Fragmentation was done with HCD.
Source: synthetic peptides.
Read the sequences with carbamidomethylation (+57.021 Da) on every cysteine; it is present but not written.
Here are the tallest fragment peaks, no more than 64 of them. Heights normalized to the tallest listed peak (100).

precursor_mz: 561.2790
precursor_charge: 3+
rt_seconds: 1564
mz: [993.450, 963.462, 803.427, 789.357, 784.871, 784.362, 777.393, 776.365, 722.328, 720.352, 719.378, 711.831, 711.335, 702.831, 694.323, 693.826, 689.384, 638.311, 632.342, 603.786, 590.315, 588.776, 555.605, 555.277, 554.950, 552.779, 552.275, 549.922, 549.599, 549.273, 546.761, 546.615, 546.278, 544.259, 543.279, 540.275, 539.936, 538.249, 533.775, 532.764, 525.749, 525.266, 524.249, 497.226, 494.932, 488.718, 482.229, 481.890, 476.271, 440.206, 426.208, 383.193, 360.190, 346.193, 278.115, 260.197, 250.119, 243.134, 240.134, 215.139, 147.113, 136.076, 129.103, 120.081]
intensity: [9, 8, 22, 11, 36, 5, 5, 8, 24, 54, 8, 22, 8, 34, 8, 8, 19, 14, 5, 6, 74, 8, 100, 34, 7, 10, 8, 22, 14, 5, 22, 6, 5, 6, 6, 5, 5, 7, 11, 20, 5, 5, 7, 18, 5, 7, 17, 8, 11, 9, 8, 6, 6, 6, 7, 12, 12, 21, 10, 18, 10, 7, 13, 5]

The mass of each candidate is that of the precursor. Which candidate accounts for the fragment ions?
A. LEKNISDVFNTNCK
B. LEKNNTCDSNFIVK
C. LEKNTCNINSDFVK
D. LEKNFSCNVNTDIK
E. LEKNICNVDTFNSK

Answer D: LEKNFSCNVNTDIK. Compare the matched b and y ions: 4 for A, 4 for B, 5 for C, 20 for D and 5 for E.

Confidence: 99%
Assignments: 120.081 (immonium F), 129.103 (y(1)-H2O), 147.113 (y(1)), 215.139 (a(2)), 243.134 (b(2)), 260.197 (y(2)), 360.190 (b(6)^2), 440.206 (b(7)^2), 476.271 (y(4)), 482.229 (y(8)^2), 488.718 (b(8)-NH3^2), 497.226 (b(8)^2), 525.749 (y(9)^2), 538.249 (b(9)-NH3^2), 546.761 (b(9)^2), 555.277 (parent-H2O^3), 555.605 (parent-NH3^3), 590.315 (y(5)), 603.786 (b(10)^2), 632.342 (b(5)), 689.384 (y(6)), 719.378 (b(6)), 720.352 (y(12)^2), 776.365 (y(13)-NH3^2), 784.871 (y(13)^2), 803.427 (y(7)), 963.462 (y(8)), 993.450 (b(8))